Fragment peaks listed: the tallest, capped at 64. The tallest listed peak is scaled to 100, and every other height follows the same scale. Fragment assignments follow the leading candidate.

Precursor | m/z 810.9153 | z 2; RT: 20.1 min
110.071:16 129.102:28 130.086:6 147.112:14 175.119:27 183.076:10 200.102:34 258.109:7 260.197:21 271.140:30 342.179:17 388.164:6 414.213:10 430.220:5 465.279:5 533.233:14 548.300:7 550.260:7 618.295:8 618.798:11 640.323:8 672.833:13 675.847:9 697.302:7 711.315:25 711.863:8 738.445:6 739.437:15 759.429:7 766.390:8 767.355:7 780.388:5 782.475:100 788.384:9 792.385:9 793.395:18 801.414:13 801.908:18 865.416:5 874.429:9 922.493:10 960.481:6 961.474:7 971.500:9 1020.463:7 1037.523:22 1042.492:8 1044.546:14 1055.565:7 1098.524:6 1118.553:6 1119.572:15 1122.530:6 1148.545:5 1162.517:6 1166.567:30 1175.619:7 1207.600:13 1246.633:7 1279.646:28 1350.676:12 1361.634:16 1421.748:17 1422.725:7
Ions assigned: b2 = 200.102, b3 = 271.140, y10 = 1166.567, y11 = 1279.646, y1-H2O = 129.102, y9 = 1037.523, y2 = 260.197, p-H2O²⁺ = 801.908, b4 = 342.179, y13 = 1421.748, b13 = 1361.634, y1 = 147.112, y12 = 1350.676, b2-NH3 = 183.076, y8 = 922.493, y12²⁺ = 675.847, y14-H2O²⁺ = 766.390, y11²⁺ = 640.323, internal AAD = 258.109, y7 = 759.429, y1-NH3 = 130.086, y10-H2O = 1148.545
Plausible peptides: {"AQAALEDYNKAADLK": "near certain, 99%"}
Elemental formula: C70H113N19O25
Calculated mass: 1619.8155 Da
Precursor error: +0.3 ppm
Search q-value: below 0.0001
Protein: GreA/GreB family elongation factor (Amuc_0531, B2UNZ9)
Protein positions: 170-184
Neutral mass: 1619.816 Da
Order not shown by the fragments: A1-Q2, N9-D13

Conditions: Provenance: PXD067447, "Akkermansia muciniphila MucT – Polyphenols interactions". The origin of the sample is Akkermansia muciniphila ATCC BAA-835. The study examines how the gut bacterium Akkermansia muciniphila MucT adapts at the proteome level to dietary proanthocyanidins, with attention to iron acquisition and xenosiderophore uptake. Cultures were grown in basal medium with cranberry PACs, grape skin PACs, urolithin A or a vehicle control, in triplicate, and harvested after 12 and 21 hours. Experimental condition: strain: MucT (ATCC BAA-835); material: cells; medium: basal medium; treatment: vehicle control; time: 21 h. Protease: trypsin. Run on Orbitrap Exploris 480, fragmented with HCD.